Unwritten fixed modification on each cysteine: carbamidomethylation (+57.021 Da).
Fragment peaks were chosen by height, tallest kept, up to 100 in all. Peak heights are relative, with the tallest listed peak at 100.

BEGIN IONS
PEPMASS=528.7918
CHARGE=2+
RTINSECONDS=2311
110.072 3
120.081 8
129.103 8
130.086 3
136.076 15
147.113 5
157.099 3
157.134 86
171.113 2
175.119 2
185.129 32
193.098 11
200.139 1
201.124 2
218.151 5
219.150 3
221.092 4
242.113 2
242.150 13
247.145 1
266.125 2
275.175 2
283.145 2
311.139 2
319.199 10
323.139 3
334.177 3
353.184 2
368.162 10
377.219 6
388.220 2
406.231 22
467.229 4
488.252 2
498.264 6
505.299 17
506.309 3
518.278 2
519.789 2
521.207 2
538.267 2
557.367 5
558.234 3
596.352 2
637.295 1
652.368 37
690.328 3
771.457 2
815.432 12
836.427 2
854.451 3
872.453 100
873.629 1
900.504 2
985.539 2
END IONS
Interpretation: ALGYFVSTAK
Est. probability: 99%
Calculated monoisotopic mass: 1055.5651 Da
Error: +3.7 ppm
Labelled peaks: 120.081 [imm F], 129.103 [y1-H2O], 130.086 [y1-NH3], 136.076 [imm Y], 147.113 [y1], 157.134 [a2], 171.113 [int(LG)], 185.129 [b2], 193.098 [int(GY-CO)], 200.139 [y2-H2O], 201.124 [y2-NH3], 218.151 [y2], 219.150 [int(FV-CO)], 221.092 [int(GY)], 242.150 [b3], 247.145 [int(FV)], 283.145 [int(YF-CO)], 311.139 [int(YF)], 319.199 [y3], 334.177 [int(LGY)], 368.162 [int(GYF)], 388.220 [y4-H2O], 406.231 [y4], 467.229 [int(GYFV)], 505.299 [y5], 519.789 [precursor-H2O^2], 652.368 [y6], 815.432 [y7], 854.451 [y8-H2O], 872.453 [y8], 985.539 [y9]

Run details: This one is from Homo sapiens. Precursor fragmentation: HCD.